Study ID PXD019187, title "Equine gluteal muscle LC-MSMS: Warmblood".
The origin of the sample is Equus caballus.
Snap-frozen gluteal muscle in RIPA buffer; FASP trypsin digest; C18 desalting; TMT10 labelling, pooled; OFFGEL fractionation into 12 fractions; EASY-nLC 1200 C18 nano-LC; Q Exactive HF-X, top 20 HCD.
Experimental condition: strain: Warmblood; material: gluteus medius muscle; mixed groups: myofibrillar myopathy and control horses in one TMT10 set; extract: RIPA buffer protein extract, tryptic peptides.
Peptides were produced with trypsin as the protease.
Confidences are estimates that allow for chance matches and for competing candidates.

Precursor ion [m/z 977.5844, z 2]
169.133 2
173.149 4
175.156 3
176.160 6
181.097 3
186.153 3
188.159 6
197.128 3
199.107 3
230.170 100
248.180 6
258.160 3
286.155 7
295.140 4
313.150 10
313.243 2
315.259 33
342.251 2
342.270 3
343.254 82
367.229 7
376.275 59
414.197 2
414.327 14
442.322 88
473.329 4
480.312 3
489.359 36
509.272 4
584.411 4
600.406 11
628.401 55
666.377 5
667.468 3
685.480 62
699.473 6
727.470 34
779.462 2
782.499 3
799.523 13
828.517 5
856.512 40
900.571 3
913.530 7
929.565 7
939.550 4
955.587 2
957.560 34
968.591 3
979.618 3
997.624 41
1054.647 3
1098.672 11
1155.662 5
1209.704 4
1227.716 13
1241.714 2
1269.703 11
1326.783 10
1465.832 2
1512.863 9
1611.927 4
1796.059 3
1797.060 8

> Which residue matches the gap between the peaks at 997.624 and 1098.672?
The gap equals 101.048 and corresponds to threonine (T), which has a residue mass of 101.048.

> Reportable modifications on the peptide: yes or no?
Yes, report a TMT 6/10/11-plex tag on the N-terminus and a TMT 6/10/11-plex tag on K13.

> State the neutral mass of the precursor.
The neutral mass is 1953.154 Da, from (m/z − 1.00728) × 2.

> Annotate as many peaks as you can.
376.275 (y1+), 489.359 (y2+), 685.480 (y4+), 799.523 (y5+), 900.571 (y6+), 997.624 (y7+), 1098.672 (y8+), 1227.716 (y9+), 1326.783 (y10+), 1512.863 (y11+), 1611.927 (y12+), 343.254 (b1+), 442.322 (b2+), 628.401 (b3+), 727.470 (b4+), 856.512 (b5+), 957.560 (b6+), 1155.662 (b8+), 1269.703 (b9+), 1465.832 (b11+), 667.468 (y4-H2O+), 782.499 (y5-NH3+), 979.618 (y7-H2O+), 1209.704 (y9-H2O+), 939.550 (b6-H2O+), 315.259 (a1+), 414.327 (a2+), 600.406 (a3+), 699.473 (a4+), 828.517 (a5+), 929.565 (a6+), 1241.714 (a9+), 968.591 (precursor-H2O++), 169.133 (int PV-CO), 181.097 (int TP-H2O), 197.128 (int PV), 199.107 (int TP), 258.160 (int VW-CO), 286.155 (int VW), 295.140 (int PTN-H2O), 313.150 (int PTN), 414.197 (int TPTN), 509.272 (int PTNPV), 230.170 (tag ion)

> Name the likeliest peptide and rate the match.
(+229.16)-LVWVETPTNPVLK(+229.16)
Confidence: high, 99%
Not ruled out: none close

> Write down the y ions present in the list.
y1, y2, y4, y5, y6, y7, y8, y9, y10, y11 and y12.

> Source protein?
Cystathionine gamma-lyase (CTH, A0A9L0R180), residues 180 to 192.

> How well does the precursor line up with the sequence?
Theory gives m/z 977.5925; the error is then -8.3 ppm.

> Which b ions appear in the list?
b1, b2, b3, b4, b5, b6, b8, b9 and b11.